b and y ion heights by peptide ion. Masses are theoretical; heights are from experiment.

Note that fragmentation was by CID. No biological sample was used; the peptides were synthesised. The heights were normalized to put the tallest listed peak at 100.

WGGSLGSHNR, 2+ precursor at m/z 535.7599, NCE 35
• 175.119, 11 "y1"
• 244.108, 11 "b2"
• 285.641, 2 "y5(2+)"
• 289.162, 20 "y2"
• 301.130, 11 "b3"
• 342.183, 7 "y6(2+)"
• 385.699, 4 "y7(2+)"
• 388.162, 11 "b4"
• 414.210, 52 "y8(2+)"
• 426.221, 22 "y3"
• 442.720, 61 "y9(2+)"
• 448.704, 7 "b9(2+)"
• 501.246, 28 "b5"
• 513.253, 65 "y4"
• 558.267, 4 "b6"
• 570.274, 100 "y5"
• 645.299, 2 "b7"
• 683.358, 37 "y6"
• 770.390, 15 "y7"
• 782.358, 15 "b8"
• 827.412, 28 "y8"
• 884.433, 22 "y9"
• 896.401, 9 "b9"

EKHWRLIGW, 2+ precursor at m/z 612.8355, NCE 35
• 205.097, 8 "y1"
• 258.145, 6 "b2"
• 262.119, 15 "y2"
• 375.203, 4 "y3"
• 395.204, 4 "b3"
• 425.738, 4 "b6(2+)"
• 482.280, 31 "b7(2+)"
• 484.267, 100 "y7(2+)"
• 488.287, 4 "y4"
• 510.791, 23 "b8(2+)"
• 548.314, 23 "y8(2+)"
• 581.283, 12 "b4"
• 644.388, 17 "y5"
• 737.384, 4 "b5"
• 830.467, 46 "y6"
• 850.468, 8 "b6"
• 963.552, 13 "b7"
• 967.526, 48 "y7"
• 1020.574, 6 "b8"

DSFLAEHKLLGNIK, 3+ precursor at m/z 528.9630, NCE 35
• 203.066, 5 "b2"
• 260.197, 3 "y2"
• 329.218, 2 "y6(2+)"
• 350.135, 7 "b3"
• 374.240, 1 "y3"
• 393.266, 6 "y7(2+)"
• 400.682, 2 "b7(2+)"
• 431.261, 9 "y4"
• 461.795, 61 "y8(2+)"
• 463.219, 12 "b4"
• 464.730, 5 "b8(2+)"
• 521.272, 7 "b9(2+)"
• 534.256, 1 "b5"
• 544.345, 15 "y5"
• 561.835, 45 "y10(2+)"
• 577.814, 6 "b10(2+)"
• 606.325, 3 "b11(2+)"
• 618.377, 59 "y11(2+)"
• 657.429, 17 "y6"
• 663.298, 5 "b6"
• 691.911, 100 "y12(2+)"
• 719.888, 4 "b13(2+)"
• 735.427, 4 "y13(2+)"
• 785.524, 3 "y7"
• 800.357, 2 "b7"
• 928.452, 3 "b8"

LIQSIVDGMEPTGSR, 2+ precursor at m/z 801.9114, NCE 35
• 319.172, 3 "y3"
• 355.234, 5 "b3"
• 442.266, 5 "b4"
• 517.273, 72 "y5"
• 524.740, 1 "y10(2+)"
• 555.350, 15 "b5"
• 646.315, 38 "y6"
• 654.419, 13 "b6"
• 688.827, 21 "y13(2+)"
• 745.369, 1 "y14(2+)"
• 769.445, 19 "b7"
• 777.356, 9 "y7"
• 826.467, 3 "b8"
• 834.377, 38 "y8"
• 949.404, 45 "y9"
• 957.507, 23 "b9"
• 1048.473, 100 "y10"
• 1086.550, 45 "b10"
• 1161.557, 5 "y11"
• 1248.589, 12 "y12"
• 1284.650, 4 "b12"
• 1341.672, 1 "b13"
• 1376.647, 2 "y13"
• 1428.704, 2 "b14"

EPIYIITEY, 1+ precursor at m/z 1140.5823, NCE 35
• 412.171, 2 "y3"
• 503.250, 8 "b4"
• 525.255, 2 "y4"
• 616.334, 29 "b5"
• 638.340, 4 "y5"
• 729.418, 52 "b6"
• 801.403, 5 "y6"
• 830.466, 21 "b7"
• 914.487, 2 "y7"
• 959.508, 100 "b8"

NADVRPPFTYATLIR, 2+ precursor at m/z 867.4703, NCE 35
• 556.284, 4 "b5"
• 589.832, 3 "y10(2+)"
• 667.330, 2 "b12(2+)"
• 717.417, 100 "y12(2+)"
• 774.930, 3 "y13(2+)"
• 1178.657, 16 "y10"
• 1559.822, 2 "b14"